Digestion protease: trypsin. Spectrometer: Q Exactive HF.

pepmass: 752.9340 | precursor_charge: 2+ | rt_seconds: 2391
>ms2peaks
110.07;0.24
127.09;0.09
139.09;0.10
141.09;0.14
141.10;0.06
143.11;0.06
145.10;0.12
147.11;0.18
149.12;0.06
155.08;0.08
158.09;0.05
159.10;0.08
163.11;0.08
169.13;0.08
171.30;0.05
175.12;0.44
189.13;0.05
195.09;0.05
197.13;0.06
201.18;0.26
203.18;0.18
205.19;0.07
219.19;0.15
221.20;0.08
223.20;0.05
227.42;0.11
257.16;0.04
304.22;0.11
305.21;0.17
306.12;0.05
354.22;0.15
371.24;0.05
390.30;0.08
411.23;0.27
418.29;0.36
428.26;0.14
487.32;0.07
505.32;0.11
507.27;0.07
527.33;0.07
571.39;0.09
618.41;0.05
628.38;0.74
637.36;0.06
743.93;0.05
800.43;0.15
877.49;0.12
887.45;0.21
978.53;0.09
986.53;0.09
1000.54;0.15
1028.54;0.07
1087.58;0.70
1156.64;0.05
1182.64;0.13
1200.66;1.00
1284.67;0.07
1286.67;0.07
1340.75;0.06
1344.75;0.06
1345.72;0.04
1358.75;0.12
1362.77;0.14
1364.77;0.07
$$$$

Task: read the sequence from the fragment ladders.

At charge 2+, a precursor m/z of 752.9340 gives a neutral mass of 1503.853 Da.

y series from the C-terminal end, starting value H2O + H+ (19.018):
y1 175.12: +156.10 = R
y3 371.24: +196.12 = a mass that would fit P + V
y4 428.26: +57.02 = G
y5 527.33: +99.07 = V
y6 628.38: +101.05 = T
y8 800.43: +172.05 = a mass that would fit D + G
y9 887.45: +87.02 = S
y10 1000.54: +113.09 = L/I
y11 1087.58: +87.04 = S
Step from the final y ion to the whole peptide (MH+): 417.28 = L/I with the terminal +304.21

Start at 1.007 (a proton) and follow the b series from the N-terminus:
b1 418.29: +417.28 = L/I with the terminal +304.21
b2 505.32: +87.03 = S
b3 618.41: +113.09 = L/I
b(n) 877.49: +259.08 = a mass that would fit C(+57.02) + V, or M + Q
b(n) 978.53: +101.04 = T

Reading, N- to C-terminus: [iTRAQ8plex]-LSLS(172.05 Da)TVG(196.12 Da)R (unresolved stretches are given as masses). I and L are not distinguished.

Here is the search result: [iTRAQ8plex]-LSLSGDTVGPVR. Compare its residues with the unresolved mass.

GD weighs 172.048, for the gap of 172.05.
PV weighs 196.121, for the gap of 196.12.
Peptide mass: 1503.856 Da (calculated).

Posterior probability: 0.99
Fragment annotation:
127.09 int. GP-CO
155.08 int. GP
158.09 y1-NH3
169.13 int. PV-CO
175.12 y1
197.13 int. PV
257.16 y2-NH3
354.22 y3-NH3
371.24 y3
390.30 a1
411.23 y4-NH3
418.29 b1
428.26 y4
487.32 b2-H2O
505.32 b2
527.33 y5
618.41 b3
628.38 y6
743.93 precursor-H2O²⁺
800.43 y8
877.49 b6
887.45 y9
978.53 b7
1000.54 y10
1087.58 y11